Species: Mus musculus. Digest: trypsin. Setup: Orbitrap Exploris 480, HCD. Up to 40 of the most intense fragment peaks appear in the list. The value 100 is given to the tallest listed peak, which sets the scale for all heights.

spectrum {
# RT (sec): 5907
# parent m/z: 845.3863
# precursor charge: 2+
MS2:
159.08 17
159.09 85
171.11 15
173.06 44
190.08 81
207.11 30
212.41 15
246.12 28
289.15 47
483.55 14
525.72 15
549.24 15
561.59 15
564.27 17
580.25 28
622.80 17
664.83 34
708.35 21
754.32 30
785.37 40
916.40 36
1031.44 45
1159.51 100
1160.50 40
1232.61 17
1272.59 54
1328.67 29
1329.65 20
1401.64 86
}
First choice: AYWQVHMDQLEVGN (0.99)
Calculated monoisotopic mass: 1688.7617 Da; Error: -2.2 ppm; Share of listed intensity explained: 67%; Backbone bonds with an ion: 8 of 13; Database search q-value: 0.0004; Specificity: one end was not made by the enzyme; Order not fixed by the main ion series: A1-Q4, V5-H6, G13-N14
Fragment annotation: 159.09 -> imm(W), 173.06 -> y2-NH3, 190.08 -> y2, 207.11 -> a2, 289.15 -> y3, 549.24 -> b4, 580.25 -> b9(2+), 785.37 -> b6, 916.40 -> b7, 1031.44 -> b8, 1159.51 -> b9, 1272.59 -> b10, 1401.64 -> b11